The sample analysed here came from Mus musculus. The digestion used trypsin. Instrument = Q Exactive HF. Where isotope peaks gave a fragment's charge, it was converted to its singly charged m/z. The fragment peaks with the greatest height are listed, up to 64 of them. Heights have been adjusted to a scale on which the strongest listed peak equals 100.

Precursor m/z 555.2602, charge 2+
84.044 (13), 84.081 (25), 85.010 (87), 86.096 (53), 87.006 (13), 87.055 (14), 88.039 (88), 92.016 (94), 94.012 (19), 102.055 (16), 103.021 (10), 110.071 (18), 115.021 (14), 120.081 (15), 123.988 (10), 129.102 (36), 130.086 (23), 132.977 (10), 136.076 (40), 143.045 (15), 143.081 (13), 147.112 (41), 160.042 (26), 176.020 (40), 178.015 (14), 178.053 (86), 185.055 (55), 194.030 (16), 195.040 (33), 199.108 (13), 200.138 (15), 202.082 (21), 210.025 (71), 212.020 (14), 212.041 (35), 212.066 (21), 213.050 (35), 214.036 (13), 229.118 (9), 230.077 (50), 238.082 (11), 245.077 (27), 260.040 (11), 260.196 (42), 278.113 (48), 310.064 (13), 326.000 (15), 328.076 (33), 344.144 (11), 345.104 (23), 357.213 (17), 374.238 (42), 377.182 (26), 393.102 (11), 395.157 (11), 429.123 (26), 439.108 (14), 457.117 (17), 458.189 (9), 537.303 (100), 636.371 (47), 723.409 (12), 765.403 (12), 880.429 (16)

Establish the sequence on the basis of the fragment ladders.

Precursor m/z 555.2602 at 2+ works out to 1108.506 Da neutral mass.

y series read C-terminus first; origin at water plus a proton (19.018):
y1 147.112: +128.094 = K
y2 260.196: +113.084 = L/I
y3 374.238: +114.042 = N
y4 537.303: +163.065 = Y
y5 636.371: +99.068 = V
MH+ exceeds the last y ion by 473.14, corresponding to a gap of unknown composition

The b-ion series, read from the N-terminus, with a start of 1.007 (one proton):
b2 230.077: +229.070 = a gap that fits D + N (order open)
b3 345.104: +115.027 = D

b 345.104 plus y 636.371 differs from the neutral mass plus two protons by 129.05 = E

These steps get as far as [gap 229.070]DEVYNLK, leaving the gaps open. I and L are not distinguished.

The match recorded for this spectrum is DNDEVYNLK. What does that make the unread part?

DN accounts for the 229.070 gap (calc. 229.070).
Total: 1108.504 Da calculated, 1108.506 Da from the precursor.

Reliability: 0.99
Fragment assignments: 147.11 is y1, 260.20 is y2, 374.24 is y3, 537.30 is y4, 636.37 is y5, 230.08 is b2, 345.10 is b3, 129.10 is y1-H2O, 130.09 is y1-NH3, 357.21 is y3-NH3, 212.07 is b2-H2O, 213.05 is b2-NH3, 328.08 is b3-NH3, 457.12 is b4-NH3, 88.04 is a1, 202.08 is a2, 344.14 is int DEV, 377.18 is int VYN, 458.19 is int NDEV, 84.04 is imm E-H2O, 84.08 is imm K-NH3, 86.10 is imm L/I, 87.06 is imm N, 102.06 is imm E, 136.08 is imm Y